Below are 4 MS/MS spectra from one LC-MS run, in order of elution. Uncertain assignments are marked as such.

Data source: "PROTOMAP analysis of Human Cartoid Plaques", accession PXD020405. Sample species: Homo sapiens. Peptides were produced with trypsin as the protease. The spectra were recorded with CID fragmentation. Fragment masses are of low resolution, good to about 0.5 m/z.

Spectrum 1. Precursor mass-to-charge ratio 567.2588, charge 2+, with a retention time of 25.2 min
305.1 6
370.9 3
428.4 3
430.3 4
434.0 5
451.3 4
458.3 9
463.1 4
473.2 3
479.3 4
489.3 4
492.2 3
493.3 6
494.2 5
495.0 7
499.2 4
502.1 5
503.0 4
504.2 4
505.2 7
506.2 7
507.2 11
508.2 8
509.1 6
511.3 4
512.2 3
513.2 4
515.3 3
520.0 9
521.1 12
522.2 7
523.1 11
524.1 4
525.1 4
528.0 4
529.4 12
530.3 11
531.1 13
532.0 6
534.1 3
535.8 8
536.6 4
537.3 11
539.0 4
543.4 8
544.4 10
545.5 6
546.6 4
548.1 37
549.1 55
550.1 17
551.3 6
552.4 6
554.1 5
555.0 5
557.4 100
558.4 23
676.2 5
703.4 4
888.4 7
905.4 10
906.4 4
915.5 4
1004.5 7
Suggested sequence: AC(pam)GC(cam)AAAPDVK
Confidence: 0.40
Other candidates: none found
Peak identities: 529.4: y(5) | 458.3: y(4) | 676.2: b(7) | 511.3: y(5)-H2O | 463.1: b(4) | 534.1: b(5)

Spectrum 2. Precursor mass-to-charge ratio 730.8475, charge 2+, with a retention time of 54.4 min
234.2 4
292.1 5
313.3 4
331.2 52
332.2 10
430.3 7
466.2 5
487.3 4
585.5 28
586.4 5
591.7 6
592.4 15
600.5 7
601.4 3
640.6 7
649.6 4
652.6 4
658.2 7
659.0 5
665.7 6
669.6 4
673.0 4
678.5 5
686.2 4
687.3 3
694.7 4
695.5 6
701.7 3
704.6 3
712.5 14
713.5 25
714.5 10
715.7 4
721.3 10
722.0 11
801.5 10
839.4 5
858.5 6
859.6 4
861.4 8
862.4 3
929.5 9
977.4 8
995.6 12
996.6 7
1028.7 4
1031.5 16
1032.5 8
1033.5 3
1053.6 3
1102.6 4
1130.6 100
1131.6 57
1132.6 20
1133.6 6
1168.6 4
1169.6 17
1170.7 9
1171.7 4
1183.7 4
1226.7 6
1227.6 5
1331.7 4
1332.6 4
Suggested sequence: YQC(pam)HEEGLVPSK
Confidence: 0.75
Other candidates: none found
Peak identities: 1130.6: b(9) | 1131.6: b(9) iso1 | 331.2: y(3) | 585.5: y(10) 2+ | 1169.6: y(10) | 1031.5: b(8) | 712.5: y(7)-NH3 | 995.6: y(9) | 722.0: parent-H2O 2+ | 1170.7: y(10) iso1 | 1032.5: b(8) iso1 | 861.4: b(6) | 430.3: y(4) | 996.6: y(9) iso1 | 600.5: y(6) | 858.5: y(8) | 292.1: b(2) | 466.2: b(3) | 1227.6: b(10) | 313.3: y(3)-H2O | 234.2: y(2) | 859.6: y(8) iso1 | 1102.6: a(9) | 862.4: b(6) iso1 | 601.4: y(6) iso1

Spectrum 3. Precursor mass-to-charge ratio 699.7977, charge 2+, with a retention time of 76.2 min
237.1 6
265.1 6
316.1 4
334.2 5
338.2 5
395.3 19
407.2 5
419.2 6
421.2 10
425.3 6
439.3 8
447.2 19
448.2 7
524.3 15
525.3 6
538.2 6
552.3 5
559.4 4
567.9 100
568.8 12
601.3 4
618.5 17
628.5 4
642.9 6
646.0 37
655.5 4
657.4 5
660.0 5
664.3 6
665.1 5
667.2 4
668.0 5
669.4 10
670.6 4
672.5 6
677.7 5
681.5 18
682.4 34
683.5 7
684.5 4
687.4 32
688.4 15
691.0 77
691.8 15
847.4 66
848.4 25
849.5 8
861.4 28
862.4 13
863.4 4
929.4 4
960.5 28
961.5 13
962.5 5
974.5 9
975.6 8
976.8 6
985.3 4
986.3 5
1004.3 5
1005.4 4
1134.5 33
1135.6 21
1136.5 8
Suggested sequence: YTC(pam)IC(cam)YEGYR
Confidence: 0.90
Other candidates: none found
Peak identities: 567.9: y(8) 2+ | 691.0: parent-H2O 2+ | 847.4: y(6) | 1134.5: y(8) | 687.4: y(5) | 960.5: y(7) | 848.4: y(6) iso1 | 1135.6: y(8) iso1 | 395.3: y(3) | 618.5: y(9) 2+ | 524.3: y(4) | 688.4: y(5) iso1 | 961.5: y(7) iso1 | 421.2: b(3)-H2O | 669.4: y(5)-H2O | 439.3: b(3) | 265.1: b(2) | 525.3: y(4) iso1 | 1004.3: b(7) | 986.3: b(7)-H2O | 338.2: y(2) | 552.3: b(4) | 670.6: y(5)-H2O iso1 | 1005.4: b(7) iso1

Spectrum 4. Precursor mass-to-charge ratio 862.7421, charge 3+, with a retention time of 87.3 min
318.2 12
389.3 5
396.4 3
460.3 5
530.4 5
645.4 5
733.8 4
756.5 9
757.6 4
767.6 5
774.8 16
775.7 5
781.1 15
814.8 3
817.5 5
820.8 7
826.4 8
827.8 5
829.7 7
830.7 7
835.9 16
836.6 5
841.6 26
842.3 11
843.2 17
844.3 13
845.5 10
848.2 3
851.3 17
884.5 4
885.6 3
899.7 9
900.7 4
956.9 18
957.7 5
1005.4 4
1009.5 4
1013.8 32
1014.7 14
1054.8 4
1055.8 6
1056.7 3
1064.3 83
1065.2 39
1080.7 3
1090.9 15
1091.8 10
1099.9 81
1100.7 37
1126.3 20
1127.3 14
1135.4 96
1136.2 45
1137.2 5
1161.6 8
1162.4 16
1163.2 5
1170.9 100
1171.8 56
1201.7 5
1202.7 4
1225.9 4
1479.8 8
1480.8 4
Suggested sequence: M(ox)VAAATNNLC(pam)EAANAAVQGHASQEK
Confidence: 0.50
Other candidates: none found
Peak identities: 1170.9: y(23) 2+ | 1135.4: y(22) 2+ | 1064.3: y(20) 2+ | 1099.9: y(21) 2+ | 1013.8: y(19) 2+ | 956.9: y(18) 2+ | 843.2: y(16) 2+ or b(17)-H2O 2+ | 781.1: y(23) 3+ | 1090.9: y(21)-H2O 2+ or y(21)-NH3 2+ | 318.2: b(3) | 899.7: y(17) 2+ | 1161.6: y(23)-H2O 2+ | 389.3: b(4) | 460.3: b(5)